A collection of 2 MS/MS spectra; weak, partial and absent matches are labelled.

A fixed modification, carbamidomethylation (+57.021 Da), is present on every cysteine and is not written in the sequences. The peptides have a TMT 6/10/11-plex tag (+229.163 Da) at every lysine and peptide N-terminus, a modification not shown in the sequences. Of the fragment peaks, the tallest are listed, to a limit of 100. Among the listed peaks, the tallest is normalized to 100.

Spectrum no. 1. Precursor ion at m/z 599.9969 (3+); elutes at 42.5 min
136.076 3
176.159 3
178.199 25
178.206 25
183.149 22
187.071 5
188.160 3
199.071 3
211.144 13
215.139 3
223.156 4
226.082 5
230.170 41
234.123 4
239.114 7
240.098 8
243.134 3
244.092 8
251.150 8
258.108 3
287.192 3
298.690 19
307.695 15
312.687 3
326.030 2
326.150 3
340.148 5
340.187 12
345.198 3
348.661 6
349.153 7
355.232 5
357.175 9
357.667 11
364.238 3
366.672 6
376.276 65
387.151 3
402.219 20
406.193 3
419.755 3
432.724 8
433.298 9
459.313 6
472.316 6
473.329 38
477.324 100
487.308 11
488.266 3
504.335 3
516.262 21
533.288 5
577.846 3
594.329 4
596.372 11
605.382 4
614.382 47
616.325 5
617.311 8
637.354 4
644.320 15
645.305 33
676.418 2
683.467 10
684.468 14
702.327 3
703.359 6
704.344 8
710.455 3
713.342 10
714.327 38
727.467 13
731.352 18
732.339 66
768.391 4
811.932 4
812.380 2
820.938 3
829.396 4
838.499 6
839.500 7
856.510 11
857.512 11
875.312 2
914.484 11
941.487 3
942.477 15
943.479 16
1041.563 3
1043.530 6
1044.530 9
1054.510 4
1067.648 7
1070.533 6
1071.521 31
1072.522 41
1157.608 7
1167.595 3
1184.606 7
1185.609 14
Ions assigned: 183.149 PI-CO internal | 211.144 PI internal | 215.139 IE-CO internal | 223.156 LH-CO internal | 230.170 cleaved tag | 239.114 HT internal | 243.134 IE internal | 244.092 NQ(deam) internal | 251.150 LH internal | 287.192 b1 | 298.690 y3-H2O++ | 307.695 y3++ | 340.187 PIE internal | 355.232 y4-H2O++ | 364.238 y4++ | 376.276 y1 | 402.219 b2 | 419.755 y5-H2O++ | 459.313 y2-H2O | 477.324 y2 | 488.266 a3 | 516.262 b3 | 596.372 y3-H2O | 614.382 y3 | 617.311 a4 | 645.305 b4 | 704.344 a5 | 714.327 b5-H2O | 727.467 y4 | 732.339 b5 | 829.396 b6 | 838.499 y5-H2O | 839.500 y5-H2O isotope | 856.510 y5 | 857.512 y5 isotope | 914.484 a7 | 942.477 b7 | 943.479 b7 isotope | 1071.521 b8 | 1072.522 b8 isotope | 1184.606 b9
Possible peptides: {"GDNQ(deam)SPIELHTK": "75%", "GDN(deam)QSPIELHTK": "10%", "another sequence or form": "15%"}
These differ only in where the modification sits.
Measured neutral mass: 1796.969 Da

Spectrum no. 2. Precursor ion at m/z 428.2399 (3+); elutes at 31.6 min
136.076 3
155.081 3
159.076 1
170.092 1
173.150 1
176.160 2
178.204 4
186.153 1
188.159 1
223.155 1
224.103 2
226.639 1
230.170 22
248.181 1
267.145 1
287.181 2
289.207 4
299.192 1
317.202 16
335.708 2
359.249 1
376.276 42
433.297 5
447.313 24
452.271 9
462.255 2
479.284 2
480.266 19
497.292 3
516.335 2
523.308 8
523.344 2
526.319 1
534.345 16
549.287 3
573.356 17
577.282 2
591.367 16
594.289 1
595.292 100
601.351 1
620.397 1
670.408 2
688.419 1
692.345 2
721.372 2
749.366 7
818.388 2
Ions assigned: 136.076 imm(Y) | 155.081 PG internal | 159.076 SA internal | 230.170 cleaved tag | 287.181 y4-H2O++ | 289.207 a1 | 317.202 b1 | 335.708 y5-H2O++ | 359.249 y1-NH3 | 376.276 y1 | 447.313 y2 | 452.271 a2 | 462.255 b2-H2O | 480.266 b2 | 516.335 y3-H2O | 534.345 y3 | 573.356 y4-H2O | 577.282 b3-H2O | 591.367 y4 | 595.292 b3 | 670.408 y5-H2O | 688.419 y5 | 692.345 b4 | 721.372 a5 | 749.366 b5 | 818.388 b6-H2O
Possible peptides: {"SYDPGSAK": "99%"}
Chemical formula: C51[13C]8H93N11[15N]2O18; Matched intensity: 88%; Measured neutral mass: 1281.698 Da

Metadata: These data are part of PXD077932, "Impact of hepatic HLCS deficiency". Organism of origin: Mus musculus. Sample details: run type: fraction series; material: liver; genotype: Hlcs floxed; time: 24 h fasted; tmt mix: eGFP-injected control and iCre-injected Hlcs liver knockout; fraction: 14. The peptides come from proteins digested with trypsin. The measurements used Orbitrap Fusion Lumos as the mass spectrometer and HCD for fragmentation.